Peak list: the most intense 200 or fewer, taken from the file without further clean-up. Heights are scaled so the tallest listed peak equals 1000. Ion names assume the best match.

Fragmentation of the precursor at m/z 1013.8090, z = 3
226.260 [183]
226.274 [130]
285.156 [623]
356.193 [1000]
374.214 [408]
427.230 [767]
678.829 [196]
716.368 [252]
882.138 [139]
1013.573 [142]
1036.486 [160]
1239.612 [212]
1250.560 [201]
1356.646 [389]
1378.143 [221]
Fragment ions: 374.214 -> y4 | 716.368 -> y8 | 1356.646 -> y15 | 678.829 -> y15++ | 1250.560 -> y26++ | 1378.143 -> y29++ | 285.156 -> b2 | 356.193 -> b3 | 427.230 -> b4 | 1239.612 -> b12
Candidate: (carb)-LQAALDNEAGGRPAM(ox)EPGNGSLDLGGDAAGR
Match confidence: low, 40%
Measured neutral mass: 3038.405 Da

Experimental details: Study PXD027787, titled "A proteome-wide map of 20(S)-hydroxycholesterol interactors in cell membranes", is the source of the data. The analysed material came from Mus musculus. Recorded for this sample: strain: NIH3T3; material: cell lysate; extract: biotinylated 20(S)-hydroxycholesterol probe pulldown. The digesting enzyme was trypsin. Fragmented by HCD.